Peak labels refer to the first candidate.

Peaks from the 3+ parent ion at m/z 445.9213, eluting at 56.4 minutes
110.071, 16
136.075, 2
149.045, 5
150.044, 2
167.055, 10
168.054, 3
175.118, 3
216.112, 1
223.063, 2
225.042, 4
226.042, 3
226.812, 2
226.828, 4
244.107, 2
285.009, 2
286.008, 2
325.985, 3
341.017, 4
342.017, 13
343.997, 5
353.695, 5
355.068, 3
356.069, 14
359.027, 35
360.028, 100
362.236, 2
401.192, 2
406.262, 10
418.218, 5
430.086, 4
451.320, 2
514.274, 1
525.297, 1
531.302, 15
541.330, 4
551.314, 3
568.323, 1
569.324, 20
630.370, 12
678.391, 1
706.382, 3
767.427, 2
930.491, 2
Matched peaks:
* 110.071 = immonium H
* 136.075 = immonium Y
* 175.118 = y1
* 353.695 = b3(2+)
* 401.192 = y3-NH3
* 406.262 = b1
* 418.218 = y3
* 514.274 = y4-NH3
* 531.302 = y4
* 541.330 = a2
* 551.314 = b2-H2O
* 569.324 = b2
* 630.370 = y5
* 678.391 = a3
* 706.382 = b3
* 767.427 = y6
* 930.491 = y7
What it could be:
1. [+304.2071]-TYHVIGWR | confident
Modifications: a TMTpro tag on the N-terminus
Precursor error: +0.1 ppm
Explained intensity: 32%
Bonds covered: 6 of 7
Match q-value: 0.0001
Source protein: DUF3750 domain-containing protein (Bd0758, Q6MPT3)
Position in protein: 98-105
Neutral mass: 1334.742 Da
Order not shown by the fragments: G6-W7

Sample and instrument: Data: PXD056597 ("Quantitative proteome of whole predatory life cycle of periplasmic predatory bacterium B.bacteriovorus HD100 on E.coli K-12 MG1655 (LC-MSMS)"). Derived from Bdellovibrio bacteriovorus HD100. Sample conditions: strain: HD100 and K-12 MG1655; material: cell pellet; genotype: wild type; medium: Ca/HEPES buffer. Enzyme used for proteolysis: trypsin. Instrument for these spectra: Orbitrap Fusion Lumos.